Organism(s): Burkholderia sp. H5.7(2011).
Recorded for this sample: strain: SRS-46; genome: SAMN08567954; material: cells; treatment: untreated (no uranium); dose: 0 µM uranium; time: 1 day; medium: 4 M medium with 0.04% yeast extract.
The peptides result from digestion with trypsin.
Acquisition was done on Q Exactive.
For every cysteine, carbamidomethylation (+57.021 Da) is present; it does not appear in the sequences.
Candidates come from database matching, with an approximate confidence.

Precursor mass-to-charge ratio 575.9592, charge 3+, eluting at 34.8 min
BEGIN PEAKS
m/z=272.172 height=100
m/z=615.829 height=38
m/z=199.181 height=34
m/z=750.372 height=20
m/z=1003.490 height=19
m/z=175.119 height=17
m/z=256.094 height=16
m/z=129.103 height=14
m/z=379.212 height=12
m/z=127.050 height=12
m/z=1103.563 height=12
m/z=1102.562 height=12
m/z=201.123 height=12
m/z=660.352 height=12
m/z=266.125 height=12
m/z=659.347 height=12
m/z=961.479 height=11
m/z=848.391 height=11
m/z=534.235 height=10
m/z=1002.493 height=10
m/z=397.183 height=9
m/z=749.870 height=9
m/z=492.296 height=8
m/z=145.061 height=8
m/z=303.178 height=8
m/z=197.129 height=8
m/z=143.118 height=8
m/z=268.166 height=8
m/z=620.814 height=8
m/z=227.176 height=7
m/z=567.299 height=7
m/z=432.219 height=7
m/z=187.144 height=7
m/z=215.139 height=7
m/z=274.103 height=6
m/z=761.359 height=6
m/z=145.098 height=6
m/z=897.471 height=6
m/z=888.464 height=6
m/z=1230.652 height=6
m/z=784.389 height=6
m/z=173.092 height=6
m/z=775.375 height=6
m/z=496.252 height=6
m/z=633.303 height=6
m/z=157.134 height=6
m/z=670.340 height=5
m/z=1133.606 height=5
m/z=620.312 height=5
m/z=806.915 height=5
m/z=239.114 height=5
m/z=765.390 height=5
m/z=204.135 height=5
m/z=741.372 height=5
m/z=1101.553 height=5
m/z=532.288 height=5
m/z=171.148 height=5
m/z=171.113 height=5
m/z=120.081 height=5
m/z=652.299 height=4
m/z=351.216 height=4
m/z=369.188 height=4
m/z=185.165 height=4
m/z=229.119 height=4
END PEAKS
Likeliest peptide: GSEIGAHILSGAVM[Oxidation]DPR (firm)
Calculated mass: 1724.8516 Da
Precursor error: +2.4 ppm
Share of listed intensity explained: 38%
Bonds covered: 11 of 16
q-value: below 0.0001
Observed mass: 1724.856 Da
Order not fixed by the main ion series: G1-S2, I4-H7, G11-A12
Matched peaks: 175.119 -> y1 +R | 272.172 -> y2 +P | 534.235 -> y4 +M[Oxidation]D | 633.303 -> y5 +V | 761.359 -> y7 +GA | 848.391 -> y8 +S | 961.479 -> y9 +L | 145.061 -> b2 +GS | 274.103 -> b3 +E | 652.299 -> b7 | 765.390 -> b8 +I | 670.340 -> b14^2+ | 369.188 -> y3-H2O | 127.050 -> b2-H2O | 256.094 -> b3-H2O | 266.125 -> int GAH | 379.212 -> int IGAH